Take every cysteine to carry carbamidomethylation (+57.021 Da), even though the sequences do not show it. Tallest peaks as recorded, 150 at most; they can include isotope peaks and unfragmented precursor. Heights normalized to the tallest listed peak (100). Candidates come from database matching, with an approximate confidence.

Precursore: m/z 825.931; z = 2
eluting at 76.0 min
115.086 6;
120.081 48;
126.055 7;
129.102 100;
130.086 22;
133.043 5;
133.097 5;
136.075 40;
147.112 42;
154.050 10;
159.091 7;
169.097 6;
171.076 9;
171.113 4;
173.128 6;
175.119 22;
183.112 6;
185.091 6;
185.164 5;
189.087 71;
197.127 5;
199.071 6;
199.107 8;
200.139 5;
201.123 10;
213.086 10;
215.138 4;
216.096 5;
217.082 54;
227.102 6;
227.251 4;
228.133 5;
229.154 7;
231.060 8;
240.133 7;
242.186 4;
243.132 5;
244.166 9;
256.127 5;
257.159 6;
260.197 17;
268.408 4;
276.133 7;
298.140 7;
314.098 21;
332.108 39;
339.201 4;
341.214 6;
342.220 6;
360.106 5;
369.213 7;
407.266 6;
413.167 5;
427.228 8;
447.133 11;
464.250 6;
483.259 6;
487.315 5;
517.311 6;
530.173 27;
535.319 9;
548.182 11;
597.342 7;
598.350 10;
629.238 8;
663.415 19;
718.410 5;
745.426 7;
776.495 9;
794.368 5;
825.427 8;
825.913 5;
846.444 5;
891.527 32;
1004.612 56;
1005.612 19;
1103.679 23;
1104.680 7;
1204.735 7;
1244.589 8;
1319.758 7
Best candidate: SEDDTVLDLKQFLK
Estimated confidence: high
Runners-up: -
Elemental formula: C73H119N17O26
Monoisotopic mass: 1649.8512 Da
Explained intensity: 68%
Organism: Homo sapiens
Ion assignments:
147.112: y1
260.197: y2
407.266: y3
535.319: y4
663.415: y5
776.495: y6
891.527: y7
1004.612: y8
1103.679: y9
1204.735: y10
1319.758: y11
217.082: b2
332.108: b3
447.133: b4
548.182: b5
1244.589: b11
129.102: y1-H2O
130.086: y1-NH3
242.186: y2-H2O
517.311: y4-H2O
199.071: b2-H2O
314.098: b3-H2O
530.173: b5-H2O
629.238: b6-H2O
189.087: a2
173.128: TV-CO internal
183.112: TV-H2O internal
201.123: TV internal
231.060: DD internal
257.159: KQ internal
276.133: QF internal
120.081: imm. F
1005.612: y8 M+1
1104.680: y9 M+1

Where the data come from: The sample was obtained from Homo sapiens. Peptide fragmentation: HCD.